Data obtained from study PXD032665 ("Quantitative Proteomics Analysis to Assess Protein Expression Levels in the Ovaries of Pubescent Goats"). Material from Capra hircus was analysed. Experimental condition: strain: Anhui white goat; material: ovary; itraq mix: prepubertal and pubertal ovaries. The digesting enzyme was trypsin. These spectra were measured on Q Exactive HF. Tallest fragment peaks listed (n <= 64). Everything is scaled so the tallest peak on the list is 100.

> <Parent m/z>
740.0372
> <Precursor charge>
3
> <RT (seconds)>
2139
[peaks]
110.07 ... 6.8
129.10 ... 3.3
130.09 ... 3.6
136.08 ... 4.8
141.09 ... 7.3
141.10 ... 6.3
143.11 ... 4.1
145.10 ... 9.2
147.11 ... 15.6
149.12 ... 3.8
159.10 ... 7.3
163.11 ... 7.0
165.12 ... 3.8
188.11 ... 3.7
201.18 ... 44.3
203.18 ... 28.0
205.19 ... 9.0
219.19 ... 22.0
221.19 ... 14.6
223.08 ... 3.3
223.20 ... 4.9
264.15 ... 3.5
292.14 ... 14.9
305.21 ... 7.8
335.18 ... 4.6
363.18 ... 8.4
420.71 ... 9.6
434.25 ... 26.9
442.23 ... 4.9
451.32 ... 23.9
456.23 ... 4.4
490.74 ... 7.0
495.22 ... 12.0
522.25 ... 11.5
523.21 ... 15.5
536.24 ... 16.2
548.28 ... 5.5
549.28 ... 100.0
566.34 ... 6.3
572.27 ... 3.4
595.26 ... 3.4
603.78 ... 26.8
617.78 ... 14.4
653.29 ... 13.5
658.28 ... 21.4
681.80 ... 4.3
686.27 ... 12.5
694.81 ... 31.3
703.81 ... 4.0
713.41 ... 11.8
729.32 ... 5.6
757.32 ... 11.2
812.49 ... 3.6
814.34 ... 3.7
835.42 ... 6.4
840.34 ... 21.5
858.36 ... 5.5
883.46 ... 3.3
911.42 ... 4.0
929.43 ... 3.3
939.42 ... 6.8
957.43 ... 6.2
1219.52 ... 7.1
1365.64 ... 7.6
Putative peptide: [iTRAQ8plex]-EDPH[Carbamidomethyl]AC[Carbamidomethyl]YATVFDK[iTRAQ8plex]
Chance of being right: 0.75
Interpreted peaks: 110.07 is imm H | 136.08 is imm Y | 305.21 is cleaved tag | 420.71 is b4^2+ | 434.25 is b1 | 451.32 is y1 | 456.23 is b5^2+ | 523.21 is internal-PH[Carbamidomethyl]AC[Carbamidomethyl] | 536.24 is b6^2+ | 549.28 is b2 | 566.34 is y2 | 617.78 is b7^2+ | 653.29 is b8^2+ | 686.27 is internal-PH[Carbamidomethyl]AC[Carbamidomethyl]Y | 694.81 is b9-H2O^2+ | 703.81 is b9^2+ | 713.41 is y3 | 812.49 is y4 | 835.42 is y11^2+